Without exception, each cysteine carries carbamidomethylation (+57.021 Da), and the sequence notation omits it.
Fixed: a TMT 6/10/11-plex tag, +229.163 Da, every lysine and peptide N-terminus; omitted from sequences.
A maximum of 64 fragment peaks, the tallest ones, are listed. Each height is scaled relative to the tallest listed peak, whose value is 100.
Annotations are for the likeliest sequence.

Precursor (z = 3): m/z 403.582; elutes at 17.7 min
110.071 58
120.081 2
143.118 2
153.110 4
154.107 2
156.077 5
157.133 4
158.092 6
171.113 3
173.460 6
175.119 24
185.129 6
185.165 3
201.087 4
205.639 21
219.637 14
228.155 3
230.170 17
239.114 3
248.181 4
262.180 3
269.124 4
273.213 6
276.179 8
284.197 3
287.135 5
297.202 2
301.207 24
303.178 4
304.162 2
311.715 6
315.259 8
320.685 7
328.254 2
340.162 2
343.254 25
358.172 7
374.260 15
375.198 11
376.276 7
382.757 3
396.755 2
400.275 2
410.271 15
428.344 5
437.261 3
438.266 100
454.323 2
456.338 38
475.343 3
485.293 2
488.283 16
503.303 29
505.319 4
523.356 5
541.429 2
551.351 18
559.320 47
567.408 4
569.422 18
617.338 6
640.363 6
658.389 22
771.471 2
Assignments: y1 = 175.119, y2 = 304.162, y3 = 375.198, y4 = 488.283, y5 = 559.320, y6 = 658.389, y7 = 771.471, b1 = 301.207, b2 = 438.266, b2++ = 219.637, b3 = 551.351, b3++ = 276.179, y1-NH3 = 158.092, y2-NH3 = 287.135, y3-NH3 = 358.172, a1 = 273.213, a2 = 410.271, a3 = 523.356, int(VA-CO) = 143.118, int(AL-CO) = 157.133, int(VA) = 171.113, int(AL) = 185.129, int(AE) = 201.087, int(LVA) = 284.197, imm. H = 110.071, intact tag = 230.170
Interpretation: AHLVALAER
P(correct): 99%
Next best: none found
Modifications: only the fixed ones | Molecular formula: C51[13C]4H94N15[15N]O14 | Cleavages seen: 8 of 8 | From protein: Proteasome subunit alpha type-6 (PSMA6, P60900) | Species: Homo sapiens | Residues the ladder does not order: none

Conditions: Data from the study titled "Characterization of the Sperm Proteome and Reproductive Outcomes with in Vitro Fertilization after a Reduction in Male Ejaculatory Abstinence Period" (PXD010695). Material from Homo sapiens was analysed. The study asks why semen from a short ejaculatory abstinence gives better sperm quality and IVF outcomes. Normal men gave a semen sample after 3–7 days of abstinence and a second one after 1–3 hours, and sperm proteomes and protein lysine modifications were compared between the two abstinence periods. The sample: material: sperm from semen; clinical group: normal. The proteins had been digested by trypsin. MS instrument: Orbitrap Fusion | fragmentation: HCD.